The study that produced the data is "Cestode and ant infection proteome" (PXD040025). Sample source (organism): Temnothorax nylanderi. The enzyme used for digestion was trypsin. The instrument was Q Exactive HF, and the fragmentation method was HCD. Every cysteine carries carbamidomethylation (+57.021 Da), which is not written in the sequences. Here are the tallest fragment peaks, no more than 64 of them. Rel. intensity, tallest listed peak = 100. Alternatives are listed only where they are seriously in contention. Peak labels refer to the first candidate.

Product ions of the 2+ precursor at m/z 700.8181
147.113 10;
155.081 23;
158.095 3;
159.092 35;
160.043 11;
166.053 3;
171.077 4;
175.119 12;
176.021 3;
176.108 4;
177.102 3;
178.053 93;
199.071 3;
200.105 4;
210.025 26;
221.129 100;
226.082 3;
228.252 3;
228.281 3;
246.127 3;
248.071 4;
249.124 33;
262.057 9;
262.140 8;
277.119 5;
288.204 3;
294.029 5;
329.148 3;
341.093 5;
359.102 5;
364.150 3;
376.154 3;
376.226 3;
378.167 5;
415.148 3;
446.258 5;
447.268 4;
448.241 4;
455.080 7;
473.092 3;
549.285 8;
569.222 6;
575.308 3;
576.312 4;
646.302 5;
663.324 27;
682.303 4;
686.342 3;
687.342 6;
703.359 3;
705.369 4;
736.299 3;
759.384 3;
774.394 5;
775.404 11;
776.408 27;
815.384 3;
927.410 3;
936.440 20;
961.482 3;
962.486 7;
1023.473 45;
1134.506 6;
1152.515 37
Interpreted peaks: y1 (175.119) | y2 (288.204) | y4 (549.285) | y5 (663.324) | y6 (776.408) | y7 (936.440) | y8 (1023.473) | y9 (1152.515) | b2 (249.124) | b3 (378.167) | y1-NH3 (158.095) | y5-NH3 (646.302) | y6-NH3 (759.384) | y9-H2O (1134.506) | a2 (221.129) | internal-SC (248.071) | internal-FE (277.119) | internal-FES (364.150)
Proposed peptide: TFESCINTCLR [firm, 99%]
Modifications: only the fixed ones; Calculated mass: 1399.6224 Da; Share of listed intensity explained: 49%; Bond coverage: 8 of 10